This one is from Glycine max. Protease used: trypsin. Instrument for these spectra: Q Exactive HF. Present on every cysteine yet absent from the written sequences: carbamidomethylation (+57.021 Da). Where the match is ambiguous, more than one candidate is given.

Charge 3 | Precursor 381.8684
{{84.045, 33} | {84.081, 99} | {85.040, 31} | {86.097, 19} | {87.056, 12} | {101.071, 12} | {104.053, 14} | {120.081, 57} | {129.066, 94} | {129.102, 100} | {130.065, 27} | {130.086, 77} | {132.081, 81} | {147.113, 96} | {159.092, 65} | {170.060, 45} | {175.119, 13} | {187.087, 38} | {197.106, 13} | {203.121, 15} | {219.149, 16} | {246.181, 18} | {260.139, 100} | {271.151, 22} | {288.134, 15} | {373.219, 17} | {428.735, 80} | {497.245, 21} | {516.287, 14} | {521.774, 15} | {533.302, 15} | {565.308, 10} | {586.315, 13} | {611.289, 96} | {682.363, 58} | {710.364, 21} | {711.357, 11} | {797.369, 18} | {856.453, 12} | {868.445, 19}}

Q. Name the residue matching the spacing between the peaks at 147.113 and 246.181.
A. The observed gap, 99.068, agrees with the residue mass of valine (V), 99.068.

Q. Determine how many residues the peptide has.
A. The peptide is 10 residues long.

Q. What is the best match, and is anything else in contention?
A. TWGGRPENVK, probability 99%

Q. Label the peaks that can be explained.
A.
84.045 → imm(E-H2O)
84.081 → imm(K-NH3)
87.056 → imm(N)
129.102 → y1-H2O
130.086 → y1-NH3
147.113 → y1
159.092 → imm(W)
246.181 → y2
260.139 → a2
271.151 → int(GGR)
288.134 → b2
428.735 → y8^2+
497.245 → int(RPEN)
521.774 → y9^2+
586.315 → y5

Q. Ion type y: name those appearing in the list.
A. y1, y2, y5, y8 and y9.

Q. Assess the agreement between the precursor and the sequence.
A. Computed m/z 381.8684, giving +0.1 ppm error.